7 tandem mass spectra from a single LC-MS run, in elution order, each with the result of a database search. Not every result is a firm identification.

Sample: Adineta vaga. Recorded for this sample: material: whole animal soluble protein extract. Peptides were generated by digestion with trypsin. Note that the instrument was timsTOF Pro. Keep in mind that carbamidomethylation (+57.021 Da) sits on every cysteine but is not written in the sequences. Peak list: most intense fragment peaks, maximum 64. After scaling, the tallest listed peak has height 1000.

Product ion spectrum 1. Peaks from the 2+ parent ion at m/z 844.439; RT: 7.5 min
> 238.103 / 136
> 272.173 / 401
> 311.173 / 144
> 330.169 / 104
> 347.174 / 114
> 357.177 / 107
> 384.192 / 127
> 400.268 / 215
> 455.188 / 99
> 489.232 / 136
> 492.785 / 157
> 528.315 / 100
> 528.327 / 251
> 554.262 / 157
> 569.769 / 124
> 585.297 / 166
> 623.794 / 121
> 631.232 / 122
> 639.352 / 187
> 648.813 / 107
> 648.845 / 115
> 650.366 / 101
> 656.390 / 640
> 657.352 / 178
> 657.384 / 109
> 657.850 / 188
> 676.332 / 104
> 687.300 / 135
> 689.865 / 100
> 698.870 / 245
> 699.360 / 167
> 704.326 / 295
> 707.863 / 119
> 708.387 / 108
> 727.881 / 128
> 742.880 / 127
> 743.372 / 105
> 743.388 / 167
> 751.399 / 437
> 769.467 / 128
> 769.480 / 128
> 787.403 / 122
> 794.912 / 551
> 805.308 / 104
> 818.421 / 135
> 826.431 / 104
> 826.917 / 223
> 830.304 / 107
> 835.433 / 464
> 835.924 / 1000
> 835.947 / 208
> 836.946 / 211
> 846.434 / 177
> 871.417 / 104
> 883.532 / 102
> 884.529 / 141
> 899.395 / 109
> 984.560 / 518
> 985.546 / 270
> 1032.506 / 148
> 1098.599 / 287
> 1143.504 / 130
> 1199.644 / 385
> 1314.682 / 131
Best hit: no confident match
Neutral mass: 1686.863 Da

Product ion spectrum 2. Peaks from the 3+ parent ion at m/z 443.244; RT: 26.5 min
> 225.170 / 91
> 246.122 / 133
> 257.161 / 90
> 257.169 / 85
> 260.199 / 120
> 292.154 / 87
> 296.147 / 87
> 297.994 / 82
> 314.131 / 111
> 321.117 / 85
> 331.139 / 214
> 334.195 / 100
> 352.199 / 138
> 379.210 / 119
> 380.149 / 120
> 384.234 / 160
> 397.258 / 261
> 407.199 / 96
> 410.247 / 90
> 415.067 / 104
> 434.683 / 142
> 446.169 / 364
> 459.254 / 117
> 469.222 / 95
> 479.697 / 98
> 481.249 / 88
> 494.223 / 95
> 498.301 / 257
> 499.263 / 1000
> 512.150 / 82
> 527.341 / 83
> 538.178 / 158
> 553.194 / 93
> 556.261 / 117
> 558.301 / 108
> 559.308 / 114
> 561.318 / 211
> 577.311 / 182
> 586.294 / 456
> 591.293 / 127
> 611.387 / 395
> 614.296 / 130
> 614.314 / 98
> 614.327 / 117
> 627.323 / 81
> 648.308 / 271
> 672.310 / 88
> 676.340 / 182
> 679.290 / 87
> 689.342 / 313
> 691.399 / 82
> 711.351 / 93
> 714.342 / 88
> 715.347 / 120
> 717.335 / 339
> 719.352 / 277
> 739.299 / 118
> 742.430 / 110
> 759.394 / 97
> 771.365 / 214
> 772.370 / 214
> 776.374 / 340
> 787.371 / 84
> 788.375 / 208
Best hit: RLNDSMLTHLK
Match confidence: confident
Other possibilities: none close
Chemical formula: C56H98N18O17S; Neutral mass: 1326.710 Da
Interpreted peaks:
> 225.170 / 91 = ?
> 246.122 / 133 = ?
> 257.161 / 90 = ?
> 257.169 / 85 = ?
> 260.199 / 120 = y2
> 292.154 / 87 = ?
> 296.147 / 87 = ?
> 297.994 / 82 = ?
> 314.131 / 111 = ?
> 321.117 / 85 = ?
> 331.139 / 214 = ?
> 334.195 / 100 = ?
> 352.199 / 138 = int. LTH
> 379.210 / 119 = ?
> 380.149 / 120 = ?
> 384.234 / 160 = b3
> 397.258 / 261 = y3
> 407.199 / 96 = b7-NH3++
> 410.247 / 90 = ?
> 415.067 / 104 = ?
> 434.683 / 142 = ?
> 446.169 / 364 = ?
> 459.254 / 117 = ?
> 469.222 / 95 = ?
> 479.697 / 98 = ?
> 481.249 / 88 = b4-H2O
> 494.223 / 95 = ?
> 498.301 / 257 = y4
> 499.263 / 1000 = b4
> 512.150 / 82 = ?
> 527.341 / 83 = ?
> 538.178 / 158 = ?
> 553.194 / 93 = ?
> 556.261 / 117 = ?
> 558.301 / 108 = a5
> 559.308 / 114 = ?
> 561.318 / 211 = ?
> 577.311 / 182 = y10-H2O++
> 586.294 / 456 = b5
> 591.293 / 127 = ?
> 611.387 / 395 = y5
> 614.296 / 130 = ?
> 614.314 / 98 = ?
> 614.327 / 117 = ?
> 627.323 / 81 = ?
> 648.308 / 271 = ?
> 672.310 / 88 = ?
> 676.340 / 182 = ?
> 679.290 / 87 = ?
> 689.342 / 313 = a6
> 691.399 / 82 = ?
> 711.351 / 93 = ?
> 714.342 / 88 = ?
> 715.347 / 120 = ?
> 717.335 / 339 = b6
> 719.352 / 277 = ?
> 739.299 / 118 = ?
> 742.430 / 110 = y6
> 759.394 / 97 = ?
> 771.365 / 214 = ?
> 772.370 / 214 = ?
> 776.374 / 340 = ?
> 787.371 / 84 = ?
> 788.375 / 208 = ?

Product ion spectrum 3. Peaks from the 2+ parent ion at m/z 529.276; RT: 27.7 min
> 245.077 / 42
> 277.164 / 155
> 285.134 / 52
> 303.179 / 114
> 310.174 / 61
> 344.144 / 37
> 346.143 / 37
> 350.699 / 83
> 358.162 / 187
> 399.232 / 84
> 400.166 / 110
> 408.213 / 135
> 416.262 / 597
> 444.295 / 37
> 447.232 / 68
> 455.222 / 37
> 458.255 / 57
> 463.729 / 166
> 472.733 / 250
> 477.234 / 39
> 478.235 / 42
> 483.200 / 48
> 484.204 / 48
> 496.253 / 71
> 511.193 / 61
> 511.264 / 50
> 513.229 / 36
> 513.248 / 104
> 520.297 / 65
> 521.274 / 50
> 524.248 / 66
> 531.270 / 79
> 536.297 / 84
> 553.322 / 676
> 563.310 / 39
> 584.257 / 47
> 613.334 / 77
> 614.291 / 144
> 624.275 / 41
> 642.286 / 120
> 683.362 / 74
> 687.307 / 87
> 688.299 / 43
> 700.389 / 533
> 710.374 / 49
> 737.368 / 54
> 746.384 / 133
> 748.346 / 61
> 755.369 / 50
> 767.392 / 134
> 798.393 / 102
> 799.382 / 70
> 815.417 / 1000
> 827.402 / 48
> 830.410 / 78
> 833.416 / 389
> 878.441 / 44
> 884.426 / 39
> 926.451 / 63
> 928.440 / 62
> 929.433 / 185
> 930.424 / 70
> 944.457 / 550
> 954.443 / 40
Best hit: LEDFHLQR
Match confidence: fairly confident
Other possibilities: none close
Chemical formula: C47H72N14O14; Neutral mass: 1056.537 Da
Interpreted peaks:
> 245.077 / 42 = int. ED
> 277.164 / 155 = y4++
> 285.134 / 52 = int. FH
> 303.179 / 114 = y2
> 310.174 / 61 = ?
> 344.144 / 37 = ?
> 346.143 / 37 = ?
> 350.699 / 83 = y5++
> 358.162 / 187 = b3
> 399.232 / 84 = y3-NH3
> 400.166 / 110 = ?
> 408.213 / 135 = y6++
> 416.262 / 597 = y3
> 444.295 / 37 = ?
> 447.232 / 68 = ?
> 455.222 / 37 = ?
> 458.255 / 57 = ?
> 463.729 / 166 = y7-H2O++
> 472.733 / 250 = y7++
> 477.234 / 39 = ?
> 478.235 / 42 = ?
> 483.200 / 48 = ?
> 484.204 / 48 = ?
> 496.253 / 71 = ?
> 511.193 / 61 = ?
> 511.264 / 50 = ?
> 513.229 / 36 = ?
> 513.248 / 104 = int. DFHL
> 520.297 / 65 = ?
> 521.274 / 50 = ?
> 524.248 / 66 = ?
> 531.270 / 79 = ?
> 536.297 / 84 = y4-NH3
> 553.322 / 676 = y4
> 563.310 / 39 = ?
> 584.257 / 47 = ?
> 613.334 / 77 = ?
> 614.291 / 144 = a5
> 624.275 / 41 = b5-H2O
> 642.286 / 120 = b5
> 683.362 / 74 = y5-NH3
> 687.307 / 87 = ?
> 688.299 / 43 = ?
> 700.389 / 533 = y5
> 710.374 / 49 = ?
> 737.368 / 54 = b6-H2O
> 746.384 / 133 = ?
> 748.346 / 61 = ?
> 755.369 / 50 = b6
> 767.392 / 134 = ?
> 798.393 / 102 = y6-NH3
> 799.382 / 70 = ?
> 815.417 / 1000 = y6
> 827.402 / 48 = ?
> 830.410 / 78 = ?
> 833.416 / 389 = ?
> 878.441 / 44 = ?
> 884.426 / 39 = ?
> 926.451 / 63 = y7-H2O
> 928.440 / 62 = ?
> 929.433 / 185 = ?
> 930.424 / 70 = ?
> 944.457 / 550 = y7
> 954.443 / 40 = ?

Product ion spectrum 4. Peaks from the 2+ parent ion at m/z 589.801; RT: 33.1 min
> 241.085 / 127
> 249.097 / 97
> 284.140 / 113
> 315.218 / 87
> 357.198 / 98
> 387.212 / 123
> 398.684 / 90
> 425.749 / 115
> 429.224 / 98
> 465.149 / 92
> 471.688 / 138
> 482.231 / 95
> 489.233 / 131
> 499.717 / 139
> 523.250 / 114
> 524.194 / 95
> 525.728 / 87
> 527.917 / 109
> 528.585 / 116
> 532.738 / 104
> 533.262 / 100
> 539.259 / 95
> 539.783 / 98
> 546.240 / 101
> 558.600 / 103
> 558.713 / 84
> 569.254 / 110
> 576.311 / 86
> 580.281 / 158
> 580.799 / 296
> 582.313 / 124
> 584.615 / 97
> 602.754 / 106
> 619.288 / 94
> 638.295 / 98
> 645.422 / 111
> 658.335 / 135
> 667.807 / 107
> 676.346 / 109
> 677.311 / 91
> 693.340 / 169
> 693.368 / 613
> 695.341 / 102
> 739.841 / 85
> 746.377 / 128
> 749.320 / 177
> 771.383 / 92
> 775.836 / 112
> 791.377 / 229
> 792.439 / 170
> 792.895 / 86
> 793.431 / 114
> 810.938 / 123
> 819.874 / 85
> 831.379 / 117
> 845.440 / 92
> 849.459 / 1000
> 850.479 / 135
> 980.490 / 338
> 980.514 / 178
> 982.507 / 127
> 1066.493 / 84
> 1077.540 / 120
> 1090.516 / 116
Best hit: TPMGVYQGGIR
Match confidence: fairly confident
Other possibilities: none close
Chemical formula: C51H83N15O15S; Neutral mass: 1177.587 Da
Interpreted peaks:
> 241.085 / 127 = ?
> 249.097 / 97 = ?
> 284.140 / 113 = ?
> 315.218 / 87 = ?
> 357.198 / 98 = ?
> 387.212 / 123 = ?
> 398.684 / 90 = ?
> 425.749 / 115 = ?
> 429.224 / 98 = ?
> 465.149 / 92 = ?
> 471.688 / 138 = ?
> 482.231 / 95 = y9-NH3++
> 489.233 / 131 = ?
> 499.717 / 139 = ?
> 523.250 / 114 = ?
> 524.194 / 95 = ?
> 525.728 / 87 = ?
> 527.917 / 109 = ?
> 528.585 / 116 = ?
> 532.738 / 104 = ?
> 533.262 / 100 = ?
> 539.259 / 95 = ?
> 539.783 / 98 = ?
> 546.240 / 101 = ?
> 558.600 / 103 = ?
> 558.713 / 84 = ?
> 569.254 / 110 = ?
> 576.311 / 86 = ?
> 580.281 / 158 = ?
> 580.799 / 296 = precursor-H2O++
> 582.313 / 124 = ?
> 584.615 / 97 = ?
> 602.754 / 106 = ?
> 619.288 / 94 = ?
> 638.295 / 98 = ?
> 645.422 / 111 = ?
> 658.335 / 135 = ?
> 667.807 / 107 = ?
> 676.346 / 109 = y6-NH3
> 677.311 / 91 = ?
> 693.340 / 169 = ?
> 693.368 / 613 = y6
> 695.341 / 102 = ?
> 739.841 / 85 = ?
> 746.377 / 128 = ?
> 749.320 / 177 = ?
> 771.383 / 92 = ?
> 775.836 / 112 = ?
> 791.377 / 229 = ?
> 792.439 / 170 = y7
> 792.895 / 86 = ?
> 793.431 / 114 = ?
> 810.938 / 123 = ?
> 819.874 / 85 = ?
> 831.379 / 117 = ?
> 845.440 / 92 = ?
> 849.459 / 1000 = y8
> 850.479 / 135 = ?
> 980.490 / 338 = y9
> 980.514 / 178 = ?
> 982.507 / 127 = ?
> 1066.493 / 84 = ?
> 1077.540 / 120 = y10
> 1090.516 / 116 = ?

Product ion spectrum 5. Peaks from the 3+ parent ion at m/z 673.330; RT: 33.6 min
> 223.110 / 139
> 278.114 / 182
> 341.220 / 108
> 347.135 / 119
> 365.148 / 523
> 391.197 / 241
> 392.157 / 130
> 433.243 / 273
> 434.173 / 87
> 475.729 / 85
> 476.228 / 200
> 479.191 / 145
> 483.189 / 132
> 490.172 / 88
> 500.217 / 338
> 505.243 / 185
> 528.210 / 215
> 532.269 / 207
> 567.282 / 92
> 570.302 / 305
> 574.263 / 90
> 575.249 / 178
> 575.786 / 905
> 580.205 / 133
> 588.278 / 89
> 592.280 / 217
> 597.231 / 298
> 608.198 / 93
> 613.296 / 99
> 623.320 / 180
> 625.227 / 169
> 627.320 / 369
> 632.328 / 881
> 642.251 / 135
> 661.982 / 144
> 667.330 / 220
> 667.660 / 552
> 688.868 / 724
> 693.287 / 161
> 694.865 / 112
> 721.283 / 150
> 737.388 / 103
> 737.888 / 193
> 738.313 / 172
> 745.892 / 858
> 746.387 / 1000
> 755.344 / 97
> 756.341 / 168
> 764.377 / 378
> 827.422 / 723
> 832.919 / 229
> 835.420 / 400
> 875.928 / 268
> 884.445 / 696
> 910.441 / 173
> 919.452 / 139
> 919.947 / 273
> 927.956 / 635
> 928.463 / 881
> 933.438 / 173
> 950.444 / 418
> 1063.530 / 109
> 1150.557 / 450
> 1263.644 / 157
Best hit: unassigned
Neutral mass: 2016.968 Da

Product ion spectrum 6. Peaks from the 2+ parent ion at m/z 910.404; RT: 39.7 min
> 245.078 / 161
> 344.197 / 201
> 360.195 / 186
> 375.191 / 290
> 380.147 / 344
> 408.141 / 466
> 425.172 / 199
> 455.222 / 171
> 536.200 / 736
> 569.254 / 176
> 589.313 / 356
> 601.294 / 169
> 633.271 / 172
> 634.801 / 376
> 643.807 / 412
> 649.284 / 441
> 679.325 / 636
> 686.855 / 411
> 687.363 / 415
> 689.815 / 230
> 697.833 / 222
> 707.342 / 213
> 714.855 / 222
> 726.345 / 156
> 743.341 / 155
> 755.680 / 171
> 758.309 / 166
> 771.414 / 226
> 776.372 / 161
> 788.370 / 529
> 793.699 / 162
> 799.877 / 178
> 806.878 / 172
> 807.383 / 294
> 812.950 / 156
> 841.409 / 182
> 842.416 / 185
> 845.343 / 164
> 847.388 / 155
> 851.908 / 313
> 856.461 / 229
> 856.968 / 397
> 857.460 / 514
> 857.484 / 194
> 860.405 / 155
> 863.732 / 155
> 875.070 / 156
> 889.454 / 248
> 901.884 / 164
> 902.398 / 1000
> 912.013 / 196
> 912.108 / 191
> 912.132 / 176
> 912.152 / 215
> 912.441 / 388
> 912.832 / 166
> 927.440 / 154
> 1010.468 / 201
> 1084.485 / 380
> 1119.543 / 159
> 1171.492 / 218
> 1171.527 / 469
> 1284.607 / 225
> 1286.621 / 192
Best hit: (+42.01)-SDYQLSNEDHEALEK
Match confidence: fairly confident
Other possibilities: none close
Chemical formula: C76H114N20O32; Neutral mass: 1818.793 Da
Interpreted peaks:
> 245.078 / 161 = b2
> 344.197 / 201 = ?
> 360.195 / 186 = ?
> 375.191 / 290 = ?
> 380.147 / 344 = a3
> 408.141 / 466 = b3
> 425.172 / 199 = ?
> 455.222 / 171 = ?
> 536.200 / 736 = b4
> 569.254 / 176 = ?
> 589.313 / 356 = y5
> 601.294 / 169 = ?
> 633.271 / 172 = ?
> 634.801 / 376 = ?
> 643.807 / 412 = ?
> 649.284 / 441 = b5
> 679.325 / 636 = ?
> 686.855 / 411 = ?
> 687.363 / 415 = ?
> 689.815 / 230 = ?
> 697.833 / 222 = y12-H2O++
> 707.342 / 213 = ?
> 714.855 / 222 = ?
> 726.345 / 156 = ?
> 743.341 / 155 = ?
> 755.680 / 171 = ?
> 758.309 / 166 = ?
> 771.414 / 226 = ?
> 776.372 / 161 = ?
> 788.370 / 529 = y13++
> 793.699 / 162 = ?
> 799.877 / 178 = ?
> 806.878 / 172 = ?
> 807.383 / 294 = ?
> 812.950 / 156 = ?
> 841.409 / 182 = y7
> 842.416 / 185 = y7 isotope
> 845.343 / 164 = ?
> 847.388 / 155 = ?
> 851.908 / 313 = ?
> 856.461 / 229 = ?
> 856.968 / 397 = ?
> 857.460 / 514 = ?
> 857.484 / 194 = ?
> 860.405 / 155 = ?
> 863.732 / 155 = ?
> 875.070 / 156 = ?
> 889.454 / 248 = ?
> 901.884 / 164 = precursor-NH3++
> 902.398 / 1000 = ?
> 912.013 / 196 = ?
> 912.108 / 191 = ?
> 912.132 / 176 = ?
> 912.152 / 215 = ?
> 912.441 / 388 = ?
> 912.832 / 166 = ?
> 927.440 / 154 = ?
> 1010.468 / 201 = ?
> 1084.485 / 380 = y9
> 1119.543 / 159 = ?
> 1171.492 / 218 = ?
> 1171.527 / 469 = y10
> 1284.607 / 225 = y11
> 1286.621 / 192 = ?

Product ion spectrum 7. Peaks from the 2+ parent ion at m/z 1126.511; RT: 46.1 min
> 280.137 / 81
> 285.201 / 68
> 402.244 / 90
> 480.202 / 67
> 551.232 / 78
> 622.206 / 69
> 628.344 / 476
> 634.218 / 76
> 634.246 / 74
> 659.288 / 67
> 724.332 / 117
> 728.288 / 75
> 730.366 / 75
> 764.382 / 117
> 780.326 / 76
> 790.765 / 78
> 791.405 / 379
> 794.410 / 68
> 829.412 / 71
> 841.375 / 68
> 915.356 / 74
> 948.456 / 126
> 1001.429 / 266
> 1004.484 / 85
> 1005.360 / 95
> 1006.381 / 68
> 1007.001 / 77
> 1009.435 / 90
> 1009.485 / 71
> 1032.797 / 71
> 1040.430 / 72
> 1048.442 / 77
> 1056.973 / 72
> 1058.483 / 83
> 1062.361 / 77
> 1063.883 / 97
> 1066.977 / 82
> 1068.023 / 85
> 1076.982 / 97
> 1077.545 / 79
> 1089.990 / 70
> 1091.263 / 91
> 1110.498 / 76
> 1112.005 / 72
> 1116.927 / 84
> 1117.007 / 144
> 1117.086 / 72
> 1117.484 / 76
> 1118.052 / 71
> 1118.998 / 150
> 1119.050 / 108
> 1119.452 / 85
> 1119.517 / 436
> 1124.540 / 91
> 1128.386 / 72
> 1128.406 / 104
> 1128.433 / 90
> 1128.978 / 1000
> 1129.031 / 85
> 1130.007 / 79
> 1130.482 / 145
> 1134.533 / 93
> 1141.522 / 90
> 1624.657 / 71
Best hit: unknown
Neutral mass: 2251.007 Da